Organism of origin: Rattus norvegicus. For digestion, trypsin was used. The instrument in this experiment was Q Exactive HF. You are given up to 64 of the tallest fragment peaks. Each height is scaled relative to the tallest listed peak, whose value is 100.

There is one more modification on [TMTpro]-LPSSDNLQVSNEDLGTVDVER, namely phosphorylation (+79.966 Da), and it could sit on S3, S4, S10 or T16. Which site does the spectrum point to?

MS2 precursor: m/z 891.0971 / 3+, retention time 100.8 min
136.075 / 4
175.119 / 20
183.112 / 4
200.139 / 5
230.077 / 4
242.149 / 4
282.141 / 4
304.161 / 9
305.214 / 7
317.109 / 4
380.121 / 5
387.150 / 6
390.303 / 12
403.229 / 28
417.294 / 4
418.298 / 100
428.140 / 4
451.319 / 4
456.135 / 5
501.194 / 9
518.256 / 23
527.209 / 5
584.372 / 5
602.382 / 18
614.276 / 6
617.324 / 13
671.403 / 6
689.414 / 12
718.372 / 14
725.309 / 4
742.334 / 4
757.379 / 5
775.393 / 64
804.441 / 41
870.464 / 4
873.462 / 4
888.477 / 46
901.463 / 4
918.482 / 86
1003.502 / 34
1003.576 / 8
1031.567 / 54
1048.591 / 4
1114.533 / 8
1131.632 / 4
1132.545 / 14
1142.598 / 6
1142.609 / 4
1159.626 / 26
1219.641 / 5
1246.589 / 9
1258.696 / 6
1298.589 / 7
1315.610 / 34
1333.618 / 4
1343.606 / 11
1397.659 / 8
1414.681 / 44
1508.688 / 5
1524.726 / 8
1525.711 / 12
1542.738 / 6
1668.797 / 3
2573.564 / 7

The fragment evidence, b5+ at 804.441, b6+ at 918.482 and b7+ at 1031.567, agrees with S10 but not with S4. Judged by y7+ at 775.393, y8+ at 888.477 and y9+ at 1003.502, the fit is to S10 and not to T16. b5+ at 804.441, b6+ at 918.482 and b7+ at 1031.567: consistent with S10, not with S3. The modification is placed on S10, which gives [TMTpro]-LPSSDNLQVS[Phospho]NEDLGTVDVER.

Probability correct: 99%
Explained peaks: 175.119 is y1+; 230.077 is internal-DN; 242.149 is internal-LQ; 304.161 is y2+; 305.214 is cleaved tag; 317.109 is internal-SDN; 387.150 is internal-PSSD; 390.303 is a1+; 403.229 is y3+; 418.298 is b1+; 501.194 is internal-PSSDN; 518.256 is y4+; 584.372 is b3-H2O+; 602.382 is b3+; 614.276 is internal-PSSDNL; 617.324 is y5+; 671.403 is b4-H2O+; 689.414 is b4+; 718.372 is y6+; 757.379 is y7-H2O+; 775.393 is y7+; 804.441 is b5+; 870.464 is y8-H2O+; 888.477 is y8+; 901.463 is b6-NH3+; 918.482 is b6+; 1003.502 is y9+; 1003.576 is a7+; 1031.567 is b7+; 1114.533 is y10-H2O+; 1131.632 is a8+; 1132.545 is y10+; 1142.598 is b8-NH3+; 1159.626 is b8+; 1246.589 is y11+; 1258.696 is b9+; 1315.610 is y12-H3PO4+; 1414.681 is y13-H3PO4+; 1542.738 is y14-H3PO4+